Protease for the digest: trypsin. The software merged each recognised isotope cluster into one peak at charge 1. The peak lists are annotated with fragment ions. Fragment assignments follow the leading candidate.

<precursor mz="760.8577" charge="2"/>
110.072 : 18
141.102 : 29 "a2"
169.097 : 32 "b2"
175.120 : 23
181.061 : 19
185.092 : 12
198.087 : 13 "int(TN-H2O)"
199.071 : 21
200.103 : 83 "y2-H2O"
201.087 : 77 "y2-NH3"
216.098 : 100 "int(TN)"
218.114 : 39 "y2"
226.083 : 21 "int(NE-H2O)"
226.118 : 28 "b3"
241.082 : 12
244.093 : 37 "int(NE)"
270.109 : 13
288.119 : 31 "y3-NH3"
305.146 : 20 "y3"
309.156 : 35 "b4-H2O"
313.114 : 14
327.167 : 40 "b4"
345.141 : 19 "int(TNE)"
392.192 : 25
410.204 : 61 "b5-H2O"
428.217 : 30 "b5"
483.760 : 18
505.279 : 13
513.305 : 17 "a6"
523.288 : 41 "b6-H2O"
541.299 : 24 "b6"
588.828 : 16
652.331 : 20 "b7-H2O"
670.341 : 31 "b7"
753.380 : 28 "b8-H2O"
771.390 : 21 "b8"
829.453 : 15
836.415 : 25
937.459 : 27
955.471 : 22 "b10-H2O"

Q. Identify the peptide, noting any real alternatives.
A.
1. PAGTTIETTTNESQA (prob. 0.99)

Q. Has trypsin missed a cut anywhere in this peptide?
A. None were missed.

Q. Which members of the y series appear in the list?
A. y2 and y3.